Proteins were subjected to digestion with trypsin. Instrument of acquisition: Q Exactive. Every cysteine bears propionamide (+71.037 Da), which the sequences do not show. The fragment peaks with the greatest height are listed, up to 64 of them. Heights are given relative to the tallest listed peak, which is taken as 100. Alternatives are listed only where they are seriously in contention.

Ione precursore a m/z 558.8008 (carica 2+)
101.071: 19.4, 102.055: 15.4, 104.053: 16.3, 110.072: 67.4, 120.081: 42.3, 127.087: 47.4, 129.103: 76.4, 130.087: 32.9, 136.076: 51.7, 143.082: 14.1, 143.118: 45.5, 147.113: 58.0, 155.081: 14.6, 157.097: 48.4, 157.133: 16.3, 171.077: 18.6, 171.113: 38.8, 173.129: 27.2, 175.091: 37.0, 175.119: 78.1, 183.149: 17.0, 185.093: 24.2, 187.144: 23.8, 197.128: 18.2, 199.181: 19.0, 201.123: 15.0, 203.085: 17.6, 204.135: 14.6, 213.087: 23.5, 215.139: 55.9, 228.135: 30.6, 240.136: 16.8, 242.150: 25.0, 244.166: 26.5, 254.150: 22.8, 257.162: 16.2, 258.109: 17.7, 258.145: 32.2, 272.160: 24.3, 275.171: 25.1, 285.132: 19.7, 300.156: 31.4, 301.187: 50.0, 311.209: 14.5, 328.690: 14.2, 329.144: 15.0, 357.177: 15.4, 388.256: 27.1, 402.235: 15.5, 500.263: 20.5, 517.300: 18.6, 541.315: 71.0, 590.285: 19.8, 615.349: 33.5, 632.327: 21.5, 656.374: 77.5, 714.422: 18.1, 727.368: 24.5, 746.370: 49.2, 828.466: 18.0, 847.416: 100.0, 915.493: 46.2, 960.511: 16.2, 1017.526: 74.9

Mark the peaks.
mz,ion
147.113,y1+
275.171,y2+
388.256,y3+
517.300,y4+
632.327,y5+
746.370,y6+
847.416,y7+
960.511,y8+
1017.526,y9+
157.097,b2+
130.087,y1-NH3+
257.162,y2-H2O+
258.145,y2-NH3+
129.103,a2+
254.150,GLT-H2O internal
272.160,GLT internal
101.071,Q immonium
102.055,E immonium

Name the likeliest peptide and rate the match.
VGLTNDELQK [very strong, 99%]

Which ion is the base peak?
Peak m/z 847.416 -> y7+: the last 7 residues (TNDELQK), charge 1+.

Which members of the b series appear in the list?
b2.

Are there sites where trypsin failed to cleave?
No site was missed.

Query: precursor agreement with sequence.
Expected m/z 558.7984; deviation +4.3 ppm.